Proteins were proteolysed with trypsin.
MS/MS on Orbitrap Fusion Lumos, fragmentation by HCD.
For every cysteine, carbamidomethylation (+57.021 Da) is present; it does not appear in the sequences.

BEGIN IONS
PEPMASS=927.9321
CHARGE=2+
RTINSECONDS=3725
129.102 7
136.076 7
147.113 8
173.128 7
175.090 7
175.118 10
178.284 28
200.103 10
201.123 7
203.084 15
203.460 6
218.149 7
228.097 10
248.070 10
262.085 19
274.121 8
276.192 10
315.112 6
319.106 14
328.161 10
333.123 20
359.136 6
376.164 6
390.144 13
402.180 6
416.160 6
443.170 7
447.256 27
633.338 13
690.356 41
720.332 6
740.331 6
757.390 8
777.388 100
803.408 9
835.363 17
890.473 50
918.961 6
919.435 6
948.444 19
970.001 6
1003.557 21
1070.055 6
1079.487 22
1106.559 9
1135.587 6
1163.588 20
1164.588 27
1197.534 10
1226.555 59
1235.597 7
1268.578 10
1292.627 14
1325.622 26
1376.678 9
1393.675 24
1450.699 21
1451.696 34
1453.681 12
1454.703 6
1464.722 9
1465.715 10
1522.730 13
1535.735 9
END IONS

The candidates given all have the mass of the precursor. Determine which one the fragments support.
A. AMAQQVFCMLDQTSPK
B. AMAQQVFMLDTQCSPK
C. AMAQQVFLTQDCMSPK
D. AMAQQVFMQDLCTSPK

B fits best.

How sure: 0.99
Peaks accounted for: 1226.555 = y10; 1325.622 = y11; 1079.487 = y9; 948.444 = y8; 835.363 = y7; 203.084 = b2; 390.144 = internal-TQC; 1453.681 = y12; 328.161 = internal-AQQ; 147.113 = y1; 274.121 = b3; 129.102 = y1-H2O; 175.090 = a2; 720.332 = y6; 402.180 = b4